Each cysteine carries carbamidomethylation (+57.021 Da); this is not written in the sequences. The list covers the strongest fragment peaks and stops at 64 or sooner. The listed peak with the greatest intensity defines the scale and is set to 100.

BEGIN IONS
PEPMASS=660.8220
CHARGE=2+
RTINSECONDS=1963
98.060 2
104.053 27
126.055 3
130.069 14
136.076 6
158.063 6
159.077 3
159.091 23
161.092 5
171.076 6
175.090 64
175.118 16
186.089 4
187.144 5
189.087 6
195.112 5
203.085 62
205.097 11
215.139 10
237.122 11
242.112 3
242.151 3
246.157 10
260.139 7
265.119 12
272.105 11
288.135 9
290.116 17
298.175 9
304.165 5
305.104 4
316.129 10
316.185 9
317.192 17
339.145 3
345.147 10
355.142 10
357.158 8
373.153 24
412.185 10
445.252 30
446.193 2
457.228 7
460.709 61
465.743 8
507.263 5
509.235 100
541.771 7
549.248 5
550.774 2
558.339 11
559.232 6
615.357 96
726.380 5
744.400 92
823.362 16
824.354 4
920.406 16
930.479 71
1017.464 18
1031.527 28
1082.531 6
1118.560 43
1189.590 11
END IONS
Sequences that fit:
1. MASTWEGIQAAR 0.99
PTMs: none
Formula: C56H89N17O18S
Mass error: +0.2 ppm
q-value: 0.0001
From protein: Transaldolase (PSYICH_LOCUS2941, A0A9P0CM88)
Taxon: Psylliodes chrysocephalus
Observed mass: 1319.629 Da
Order not fixed by the main ion series: none
Peak assignments:
ion	m/z
Imm-M	104.053
internal AS	159.077
Imm-W	159.091
internal ST-CO	161.092
internal ST-H2O	171.076
a2	175.090
y1	175.118
internal ST	189.087
b2	203.085
internal IQ	242.151
y2	246.157
internal TW-CO	260.139
b3-H2O	272.105
internal TW	288.135
b3	290.116
internal WE	316.129
y3	317.192
b4-H2O	373.153
y4	445.252
y8-NH3++	457.228
y8++	465.743
y9-H2O++	507.263
y10-H2O++	550.774
y5	558.339
b5-H2O	559.232
y6	615.357
y7	744.400
y8	930.479
y9	1031.527
y10	1118.560
y11	1189.590

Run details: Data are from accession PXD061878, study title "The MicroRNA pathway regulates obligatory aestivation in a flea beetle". The material is from Psylliodes chrysocephalus. Proteins were proteolysed with trypsin. MS2 spectra: HCD, acquired on Q Exactive.